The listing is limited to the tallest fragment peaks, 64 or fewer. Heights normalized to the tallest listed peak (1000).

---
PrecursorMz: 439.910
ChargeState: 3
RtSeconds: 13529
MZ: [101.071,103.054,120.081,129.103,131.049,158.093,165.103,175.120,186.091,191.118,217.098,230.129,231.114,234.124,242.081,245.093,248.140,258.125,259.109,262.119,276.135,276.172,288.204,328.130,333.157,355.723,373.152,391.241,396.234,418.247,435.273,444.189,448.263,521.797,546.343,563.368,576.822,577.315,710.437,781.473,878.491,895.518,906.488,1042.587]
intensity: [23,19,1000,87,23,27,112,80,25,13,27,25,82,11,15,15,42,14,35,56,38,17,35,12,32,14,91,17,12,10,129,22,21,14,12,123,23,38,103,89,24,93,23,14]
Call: FQFNAFKFLR (0.99)
Elemental formula: C66H92N16O13
Calculated monoisotopic mass: 1316.7030 Da
Explained intensity: 77%
Bonds covered: 8 of 9
Neutral mass: 1316.708 Da
Peak identities: {"immonium Q": 101.07, "immonium F": 120.08, "y1-NH3": 158.09, "y1": 175.12, "internal-FN-CO": 234.12, "a2": 248.14, "b2-H2O": 258.13, "b2-NH3": 259.11, "internal-FN": 262.12, "b2": 276.14, "internal-FK": 276.17, "y2": 288.20, "internal-FNA": 333.16, "y5++": 355.72, "y6++": 391.24, "y3-NH3": 418.25, "y3": 435.27, "y7++": 448.26, "y8++": 521.80, "y4-NH3": 546.34, "y4": 563.37, "y9-NH3++": 577.32, "y5": 710.44, "y6": 781.47, "y7-NH3": 878.49, "y7": 895.52, "y8": 1042.59}

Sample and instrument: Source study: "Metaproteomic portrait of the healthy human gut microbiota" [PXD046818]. Fecal samples from existing datasets; LC-MS/MS data-dependent label-free acquisition on Orbitrap instruments, no subcellular or offline peptide fractionation; preparation per original studies. Experimental condition: organism: human gut metagenome; material: feces; clinical group: healthy. Enzyme used for proteolysis: trypsin. Acquired on orbitrap with HCD.